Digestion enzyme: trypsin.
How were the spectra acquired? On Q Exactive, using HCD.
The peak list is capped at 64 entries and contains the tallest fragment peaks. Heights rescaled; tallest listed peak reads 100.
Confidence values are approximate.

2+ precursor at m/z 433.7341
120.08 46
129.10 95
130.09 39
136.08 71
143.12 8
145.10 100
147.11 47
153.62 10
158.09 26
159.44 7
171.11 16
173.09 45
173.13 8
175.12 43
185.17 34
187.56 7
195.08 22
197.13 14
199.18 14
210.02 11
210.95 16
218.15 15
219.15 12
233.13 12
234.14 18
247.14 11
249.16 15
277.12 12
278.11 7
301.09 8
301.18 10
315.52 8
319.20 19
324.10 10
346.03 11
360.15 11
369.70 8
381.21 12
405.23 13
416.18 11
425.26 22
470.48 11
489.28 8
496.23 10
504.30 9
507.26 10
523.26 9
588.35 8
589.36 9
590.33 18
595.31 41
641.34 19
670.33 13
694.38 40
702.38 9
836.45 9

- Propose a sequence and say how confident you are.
  TAVFETAK (0.95)

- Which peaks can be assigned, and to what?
  120.08 (immonium F); 129.10 (y_1-H2O+); 130.09 (y_1-NH3+); 145.10 (a_2+); 147.11 (y_1+); 173.09 (b_2+); 218.15 (y_2+); 301.18 (y_3-H2O+); 319.20 (y_3+); 595.31 (y_5+); 694.38 (y_6+)

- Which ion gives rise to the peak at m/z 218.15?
  You are looking at y_2+ at m/z 218.15, which corresponds to the last 2 residues (AK), charge 1+.

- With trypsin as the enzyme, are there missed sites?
  No.